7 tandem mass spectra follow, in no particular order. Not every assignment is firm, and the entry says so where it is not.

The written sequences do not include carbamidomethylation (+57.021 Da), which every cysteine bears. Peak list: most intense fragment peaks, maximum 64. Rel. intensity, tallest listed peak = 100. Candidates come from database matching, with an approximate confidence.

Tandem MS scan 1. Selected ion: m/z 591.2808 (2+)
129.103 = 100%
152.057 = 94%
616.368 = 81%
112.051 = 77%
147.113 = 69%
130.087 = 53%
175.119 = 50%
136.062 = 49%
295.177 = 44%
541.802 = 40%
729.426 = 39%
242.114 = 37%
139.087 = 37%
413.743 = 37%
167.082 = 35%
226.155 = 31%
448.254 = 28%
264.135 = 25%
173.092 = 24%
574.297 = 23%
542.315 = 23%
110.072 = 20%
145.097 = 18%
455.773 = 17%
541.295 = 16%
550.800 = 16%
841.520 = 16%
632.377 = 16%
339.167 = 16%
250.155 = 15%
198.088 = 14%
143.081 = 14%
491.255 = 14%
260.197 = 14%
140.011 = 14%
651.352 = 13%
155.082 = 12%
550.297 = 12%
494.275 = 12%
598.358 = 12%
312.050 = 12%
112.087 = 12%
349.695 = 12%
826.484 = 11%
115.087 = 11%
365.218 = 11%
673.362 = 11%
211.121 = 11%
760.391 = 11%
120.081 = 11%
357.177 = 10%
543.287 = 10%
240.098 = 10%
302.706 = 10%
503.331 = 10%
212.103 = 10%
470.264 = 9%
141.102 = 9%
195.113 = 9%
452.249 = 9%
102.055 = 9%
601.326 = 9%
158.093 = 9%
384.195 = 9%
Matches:
#1 TSS(ph)PPESLRK (prob. 0.90)
#2 TS(ph)SPPESLRK (prob. 0.05)
Peak labels under the best match: 102.055 imm(E) | 112.087 imm(R-NH3) | 129.103 y1-H2O | 130.087 y1-NH3 | 147.113 y1 | 365.218 y6++ | 413.743 y7++ | 448.254 y8-H3PO4++ | 503.331 y4 | 632.377 y5 | 729.426 y6 | 826.484 y7

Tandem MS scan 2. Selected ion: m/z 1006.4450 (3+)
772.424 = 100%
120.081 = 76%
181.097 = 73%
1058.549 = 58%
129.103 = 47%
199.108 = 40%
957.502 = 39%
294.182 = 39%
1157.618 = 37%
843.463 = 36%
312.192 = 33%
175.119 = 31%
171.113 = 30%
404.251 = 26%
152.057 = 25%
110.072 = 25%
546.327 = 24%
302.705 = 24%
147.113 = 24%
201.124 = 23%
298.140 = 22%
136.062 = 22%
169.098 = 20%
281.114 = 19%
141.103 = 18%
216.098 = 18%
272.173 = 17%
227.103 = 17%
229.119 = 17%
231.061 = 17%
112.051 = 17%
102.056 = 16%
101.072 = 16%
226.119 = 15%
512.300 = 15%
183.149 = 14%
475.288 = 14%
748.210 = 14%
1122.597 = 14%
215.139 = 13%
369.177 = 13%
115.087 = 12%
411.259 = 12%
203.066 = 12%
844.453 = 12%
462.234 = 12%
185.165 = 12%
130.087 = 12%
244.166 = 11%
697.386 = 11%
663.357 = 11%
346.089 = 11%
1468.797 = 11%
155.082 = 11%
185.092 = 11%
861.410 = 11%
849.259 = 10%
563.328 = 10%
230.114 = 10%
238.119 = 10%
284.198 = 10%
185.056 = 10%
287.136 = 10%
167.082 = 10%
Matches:
#1 DDDSDS(ph)MTSSSVELPTIVTNAPEAASGLK (prob. 0.35)
#2 DDDS(ph)DSMTSSSVELPTIVTNAPEAASGLK (prob. 0.30)
#3 DDDSDSMTSSS(ph)VELPTIVTNAPEAASGLK (prob. 0.10)
#4 DDDSDSMTSS(ph)SVELPTIVTNAPEAASGLK (prob. 0.10)
Peak labels under the best match: 102.056 imm(E) | 129.103 y1-H2O | 130.087 y1-NH3 | 147.113 y1 | 203.066 a2 | 216.098 int. ASG | 230.114 int. AAS | 231.061 b2 | 287.136 int. TNA | 294.182 int. LPT-H2O | 298.140 int. APE | 312.192 int. LPT | 346.089 b3 | 369.177 int. APEA | 404.251 y4 | 411.259 int. PTIV | 475.288 y5 | 546.327 y6 | 748.210 b7-H3PO4 | 772.424 y8 | 843.463 y9 | 849.259 b8-H3PO4 | 957.502 y10 | 1058.549 y11 | 1157.618 y12 | 1468.797 y15

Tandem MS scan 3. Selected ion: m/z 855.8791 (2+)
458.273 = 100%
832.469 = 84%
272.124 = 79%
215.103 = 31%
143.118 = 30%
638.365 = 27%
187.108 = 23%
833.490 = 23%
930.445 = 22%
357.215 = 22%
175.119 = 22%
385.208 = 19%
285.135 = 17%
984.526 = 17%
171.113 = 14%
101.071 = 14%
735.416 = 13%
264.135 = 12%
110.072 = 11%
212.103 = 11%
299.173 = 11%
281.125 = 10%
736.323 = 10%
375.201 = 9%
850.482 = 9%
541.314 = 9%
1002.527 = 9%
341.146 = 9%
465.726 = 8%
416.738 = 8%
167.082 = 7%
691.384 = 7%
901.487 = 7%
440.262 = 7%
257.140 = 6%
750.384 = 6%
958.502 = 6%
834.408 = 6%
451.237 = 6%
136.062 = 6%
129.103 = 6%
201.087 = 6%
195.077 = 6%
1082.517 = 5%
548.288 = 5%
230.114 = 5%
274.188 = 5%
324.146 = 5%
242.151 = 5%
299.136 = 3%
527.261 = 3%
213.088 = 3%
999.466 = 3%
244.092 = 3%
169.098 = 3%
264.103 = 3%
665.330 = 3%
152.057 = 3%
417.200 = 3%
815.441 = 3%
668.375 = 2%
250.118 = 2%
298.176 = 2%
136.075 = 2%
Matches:
#1 DVGIQTS(ph)PPPT(ph)PSVR (prob. 0.75)
#2 DVGIQT(ph)SPPPT(ph)PSVR (prob. 0.20)
Peak labels under the best match: 101.071 imm(Q) | 143.118 int. GI-CO | 171.113 int. GI | 175.119 y1 | 187.108 a2 | 212.103 int. QT-H2O | 215.103 b2 | 230.114 int. QT | 242.151 int. IQ | 272.124 b3 | 274.188 y2 | 299.173 int. GIQ | 357.215 a4 | 385.208 b4 | 416.738 y8-H3PO4++ | 417.200 y7++ | 440.262 y4-H2O | 458.273 y4 | 465.726 y8++ | 541.314 y5-H3PO4 | 638.365 y6-H3PO4 | 735.416 y7-H3PO4 | 832.469 y8-H3PO4 | 930.445 y8 | 999.466 y9-H3PO4

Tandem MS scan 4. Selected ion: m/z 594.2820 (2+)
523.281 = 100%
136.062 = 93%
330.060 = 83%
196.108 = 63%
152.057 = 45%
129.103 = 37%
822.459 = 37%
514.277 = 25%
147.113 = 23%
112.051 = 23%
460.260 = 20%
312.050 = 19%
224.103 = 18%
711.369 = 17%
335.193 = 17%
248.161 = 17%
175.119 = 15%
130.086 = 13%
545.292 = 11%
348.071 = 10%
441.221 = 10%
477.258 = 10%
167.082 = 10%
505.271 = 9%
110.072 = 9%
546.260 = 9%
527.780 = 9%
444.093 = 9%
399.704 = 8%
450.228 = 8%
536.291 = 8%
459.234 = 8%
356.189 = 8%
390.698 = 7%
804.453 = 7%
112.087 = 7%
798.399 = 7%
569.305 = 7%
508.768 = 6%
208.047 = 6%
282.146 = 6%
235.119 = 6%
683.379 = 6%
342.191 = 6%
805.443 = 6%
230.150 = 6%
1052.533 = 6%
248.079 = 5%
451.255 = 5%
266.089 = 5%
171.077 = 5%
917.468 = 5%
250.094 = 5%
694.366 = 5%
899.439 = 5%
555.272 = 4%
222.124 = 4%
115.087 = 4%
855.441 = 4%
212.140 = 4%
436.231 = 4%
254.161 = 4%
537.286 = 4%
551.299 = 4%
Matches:
#1 TS(ph)PPRPHSTK (prob. 0.80)
#2 T(ph)SPPRPHSTK (prob. 0.20)
Peak labels under the best match: 110.072 imm(H) | 112.087 imm(R-NH3) | 129.103 y1-H2O | 130.086 y1-NH3 | 147.113 y1 | 171.077 b2-H3PO4 | 230.150 y2-H2O | 248.161 y2 | 335.193 y3 | 451.255 y8-H2O++ | 460.260 y8++ | 545.292 parent-H3PO4++ | 551.299 y5-H2O | 569.305 y5 | 804.453 y7-H2O | 822.459 y7

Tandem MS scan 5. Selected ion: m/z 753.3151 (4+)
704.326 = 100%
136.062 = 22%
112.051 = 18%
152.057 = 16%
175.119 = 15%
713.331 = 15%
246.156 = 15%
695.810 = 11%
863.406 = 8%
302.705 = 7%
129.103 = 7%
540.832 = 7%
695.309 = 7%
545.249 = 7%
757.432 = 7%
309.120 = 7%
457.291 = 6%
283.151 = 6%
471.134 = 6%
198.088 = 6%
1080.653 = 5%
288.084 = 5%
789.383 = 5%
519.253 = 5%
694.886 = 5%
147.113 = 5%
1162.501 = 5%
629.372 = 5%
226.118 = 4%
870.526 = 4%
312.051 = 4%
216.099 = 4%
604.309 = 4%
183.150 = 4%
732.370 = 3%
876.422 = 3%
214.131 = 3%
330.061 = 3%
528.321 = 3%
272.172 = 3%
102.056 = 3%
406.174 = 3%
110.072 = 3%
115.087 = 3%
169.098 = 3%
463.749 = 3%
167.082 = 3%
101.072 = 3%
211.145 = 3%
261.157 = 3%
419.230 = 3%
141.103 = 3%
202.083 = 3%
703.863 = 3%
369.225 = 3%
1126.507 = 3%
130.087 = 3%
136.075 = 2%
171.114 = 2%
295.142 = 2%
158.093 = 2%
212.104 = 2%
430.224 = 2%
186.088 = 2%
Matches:
#1 GDDMEVDNAPLS(ph)PQQEDAAASGGANANSAK (prob. 0.60)
Peak labels: 101.072 imm(Q) | 102.056 imm(E) | 129.103 y1-H2O | 130.087 y1-NH3 | 147.113 y1 | 288.084 b3 | 419.230 y4 | 604.309 y6 | 732.370 y8 | 789.383 y9 | 876.422 y10

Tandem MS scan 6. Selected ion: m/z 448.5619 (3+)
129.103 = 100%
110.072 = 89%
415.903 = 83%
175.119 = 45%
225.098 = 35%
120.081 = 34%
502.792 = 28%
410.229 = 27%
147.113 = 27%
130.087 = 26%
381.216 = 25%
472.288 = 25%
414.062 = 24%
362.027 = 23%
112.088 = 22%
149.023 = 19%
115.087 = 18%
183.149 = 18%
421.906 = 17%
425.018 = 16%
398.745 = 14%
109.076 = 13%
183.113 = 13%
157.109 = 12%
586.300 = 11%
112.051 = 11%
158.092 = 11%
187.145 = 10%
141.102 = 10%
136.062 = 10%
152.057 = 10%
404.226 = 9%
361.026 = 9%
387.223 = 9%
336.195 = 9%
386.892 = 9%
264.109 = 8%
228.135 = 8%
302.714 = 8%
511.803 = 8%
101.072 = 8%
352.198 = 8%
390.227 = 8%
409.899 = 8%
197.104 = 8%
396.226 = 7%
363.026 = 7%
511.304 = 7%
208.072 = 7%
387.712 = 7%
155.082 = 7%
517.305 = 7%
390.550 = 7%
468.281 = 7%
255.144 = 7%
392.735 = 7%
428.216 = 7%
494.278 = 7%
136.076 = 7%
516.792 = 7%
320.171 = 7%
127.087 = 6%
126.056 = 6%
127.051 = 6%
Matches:
#1 SHS(ph)RPARPISR (prob. 0.90)
Peak labels: 110.072 imm(H) | 112.088 imm(R-NH3) | 157.109 y1-H2O | 158.092 y1-NH3 | 175.119 y1 | 197.104 a2 | 225.098 b2 | 228.135 y4-NH3++ | 387.712 b7-H3PO4++ | 390.227 y7-NH3++ | 398.745 y7++ | 415.903 parent-H3PO4+++ | 468.281 y8-NH3++ | 472.288 y4 | 511.304 y9-H3PO4++ | 511.803 y9-H3PO4++ M+1

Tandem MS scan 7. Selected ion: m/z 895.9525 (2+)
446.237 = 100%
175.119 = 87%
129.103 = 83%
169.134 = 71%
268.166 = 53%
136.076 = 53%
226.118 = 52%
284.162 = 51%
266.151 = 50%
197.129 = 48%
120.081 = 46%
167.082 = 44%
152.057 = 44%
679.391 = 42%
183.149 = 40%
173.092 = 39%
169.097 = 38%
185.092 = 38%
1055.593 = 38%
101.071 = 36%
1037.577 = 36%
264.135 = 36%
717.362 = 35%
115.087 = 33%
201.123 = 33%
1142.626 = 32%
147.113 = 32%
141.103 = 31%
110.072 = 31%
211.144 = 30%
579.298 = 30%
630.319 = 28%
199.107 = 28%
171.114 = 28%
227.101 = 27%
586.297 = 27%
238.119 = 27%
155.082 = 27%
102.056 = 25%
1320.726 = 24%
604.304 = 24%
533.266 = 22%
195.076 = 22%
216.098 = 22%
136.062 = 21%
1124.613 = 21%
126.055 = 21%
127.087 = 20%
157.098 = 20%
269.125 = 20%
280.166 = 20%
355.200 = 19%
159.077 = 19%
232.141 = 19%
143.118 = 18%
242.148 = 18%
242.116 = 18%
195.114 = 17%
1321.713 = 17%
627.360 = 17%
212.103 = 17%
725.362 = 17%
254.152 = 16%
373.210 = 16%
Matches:
#1 ATLSPVS(ph)PIQIASPSSR (prob. 0.85)
#2 ATLS(ph)PVSPIQIASPSSR (prob. 0.10)
Peak labels under the best match: 101.071 imm(Q) | 155.082 b2-H2O | 173.092 b2 | 175.119 y1 | 266.151 int. SPV-H2O | 268.166 b3-H2O | 284.162 int. SPV | 355.200 b4-H2O | 373.210 b4 | 446.237 y4 | 533.266 y5 | 586.297 y6-H2O | 604.304 y6 | 1037.577 y10-H2O | 1055.593 y10 | 1124.613 y11-H3PO4 | 1320.726 y13-H3PO4

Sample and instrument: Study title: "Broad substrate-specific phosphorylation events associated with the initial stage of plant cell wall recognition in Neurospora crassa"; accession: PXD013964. The biological source of the sample is Neurospora crassa. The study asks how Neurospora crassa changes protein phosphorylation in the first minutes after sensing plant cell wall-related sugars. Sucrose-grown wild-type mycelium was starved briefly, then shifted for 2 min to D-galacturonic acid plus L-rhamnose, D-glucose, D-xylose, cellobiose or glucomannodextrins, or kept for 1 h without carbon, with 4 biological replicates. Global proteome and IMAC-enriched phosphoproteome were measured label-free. The protease here was trypsin. Analysis was carried out on Q Exactive.